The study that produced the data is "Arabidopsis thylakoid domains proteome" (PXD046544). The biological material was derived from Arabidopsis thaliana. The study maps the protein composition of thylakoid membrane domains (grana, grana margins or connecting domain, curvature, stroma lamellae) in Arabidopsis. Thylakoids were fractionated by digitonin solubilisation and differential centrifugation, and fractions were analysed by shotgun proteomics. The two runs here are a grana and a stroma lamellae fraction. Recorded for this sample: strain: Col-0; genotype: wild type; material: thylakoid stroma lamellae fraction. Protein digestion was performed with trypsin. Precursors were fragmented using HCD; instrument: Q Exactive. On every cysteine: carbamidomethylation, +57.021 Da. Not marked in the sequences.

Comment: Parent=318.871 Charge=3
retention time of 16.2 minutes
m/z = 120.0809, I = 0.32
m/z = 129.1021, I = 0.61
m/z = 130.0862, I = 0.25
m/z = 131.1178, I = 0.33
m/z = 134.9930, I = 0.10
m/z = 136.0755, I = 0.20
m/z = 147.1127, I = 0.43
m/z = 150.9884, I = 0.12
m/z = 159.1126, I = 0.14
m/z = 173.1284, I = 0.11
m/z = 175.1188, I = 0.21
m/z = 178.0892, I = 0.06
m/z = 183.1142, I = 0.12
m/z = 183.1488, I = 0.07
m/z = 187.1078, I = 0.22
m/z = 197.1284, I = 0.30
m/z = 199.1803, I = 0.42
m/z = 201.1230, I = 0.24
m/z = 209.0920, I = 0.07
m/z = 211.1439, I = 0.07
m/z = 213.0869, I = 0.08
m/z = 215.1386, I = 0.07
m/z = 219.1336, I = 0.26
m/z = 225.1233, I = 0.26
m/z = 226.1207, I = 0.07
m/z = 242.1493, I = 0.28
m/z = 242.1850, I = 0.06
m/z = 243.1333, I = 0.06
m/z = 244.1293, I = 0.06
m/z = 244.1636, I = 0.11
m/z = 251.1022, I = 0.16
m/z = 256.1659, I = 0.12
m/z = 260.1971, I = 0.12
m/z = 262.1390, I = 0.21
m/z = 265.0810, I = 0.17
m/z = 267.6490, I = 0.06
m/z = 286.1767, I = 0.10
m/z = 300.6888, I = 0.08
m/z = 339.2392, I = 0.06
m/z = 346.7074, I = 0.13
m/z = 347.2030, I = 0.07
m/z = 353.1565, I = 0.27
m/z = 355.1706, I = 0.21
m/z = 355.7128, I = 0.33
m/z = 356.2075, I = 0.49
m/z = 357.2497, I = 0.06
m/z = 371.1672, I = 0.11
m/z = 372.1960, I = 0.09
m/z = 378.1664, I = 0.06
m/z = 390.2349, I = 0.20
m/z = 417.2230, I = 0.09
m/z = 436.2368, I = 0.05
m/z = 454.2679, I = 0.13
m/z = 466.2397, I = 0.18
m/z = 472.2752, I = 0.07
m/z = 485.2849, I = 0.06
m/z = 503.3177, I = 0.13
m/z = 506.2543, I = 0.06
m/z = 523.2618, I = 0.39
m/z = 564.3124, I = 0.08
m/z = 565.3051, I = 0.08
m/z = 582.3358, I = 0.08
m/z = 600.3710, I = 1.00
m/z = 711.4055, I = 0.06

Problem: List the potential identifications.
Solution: LIQPLKDK (confidence 99%)

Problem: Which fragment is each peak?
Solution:
- y5, 600.3710
- y1-H2O, 129.1021
- y6-NH3++, 356.2075
- y1, 147.1127
- a2, 199.1803
- y6-H2O++, 355.7128
- y1-NH3, 130.0862
- y3-NH3++, 187.1078
- y2, 262.1390
- y3, 390.2349
- y4, 503.3177
- int. PLKD, 454.2679
- y5++, 300.6888
- y2-H2O, 244.1293
- y6-NH3, 711.4055
- int. PLK, 339.2392

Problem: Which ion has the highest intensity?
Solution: The annotation at m/z 600.3710 is y5, which stands for the last 5 residues (PLKDK), charge 1+.